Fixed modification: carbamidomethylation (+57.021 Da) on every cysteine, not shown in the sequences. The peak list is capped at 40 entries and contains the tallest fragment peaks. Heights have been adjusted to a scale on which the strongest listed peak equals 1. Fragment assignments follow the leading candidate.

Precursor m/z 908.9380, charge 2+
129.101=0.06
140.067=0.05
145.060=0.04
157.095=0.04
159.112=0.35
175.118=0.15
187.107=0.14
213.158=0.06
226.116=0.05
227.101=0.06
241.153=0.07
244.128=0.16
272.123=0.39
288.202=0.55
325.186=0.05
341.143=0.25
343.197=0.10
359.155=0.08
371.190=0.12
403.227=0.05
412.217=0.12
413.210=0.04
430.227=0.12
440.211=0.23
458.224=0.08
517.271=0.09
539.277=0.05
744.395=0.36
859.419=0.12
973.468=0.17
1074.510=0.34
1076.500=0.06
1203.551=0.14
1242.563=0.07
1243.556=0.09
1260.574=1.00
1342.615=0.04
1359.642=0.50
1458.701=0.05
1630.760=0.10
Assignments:
* 129.101 = int. GV-CO
* 157.095 = int. GV
* 159.112 = a2
* 175.118 = y1
* 187.107 = b2
* 272.123 = int. VN[+0.9840]G
* 288.202 = y2
* 341.143 = b4-H2O
* 359.155 = b4
* 371.190 = int. VN[+0.9840]GV
* 403.227 = y3
* 430.227 = a5
* 440.211 = b5-H2O
* 458.224 = b5
* 517.271 = y4
* 539.277 = b6-H2O
* 744.395 = y7
* 859.419 = y8
* 973.468 = y9
* 1074.510 = y10
* 1203.551 = y11
* 1242.563 = y12-H2O
* 1243.556 = y12-NH3
* 1260.574 = y12
* 1342.615 = y13-NH3
* 1359.642 = y13
* 1458.701 = y14
* 1630.760 = y16
Interpretation: SVN[+0.9840]GVVGETNDGGINDIR, probability 95%
Modified residues: deamidation on N3
Monoisotopic mass: 1815.8599 Da
Matched intensity: 87%
Bonds covered: 13 of 17
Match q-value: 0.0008
Measured neutral mass: 1815.861 Da

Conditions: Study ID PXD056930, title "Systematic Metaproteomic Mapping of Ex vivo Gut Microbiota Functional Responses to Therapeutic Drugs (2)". Sample conditions: organism: human gut metagenome; material: feces (ex vivo cultured gut microbiota). The proteins underwent trypsin digestion. The peptide ions were fragmented by HCD; the mass spectrometer was Orbitrap Exploris 480.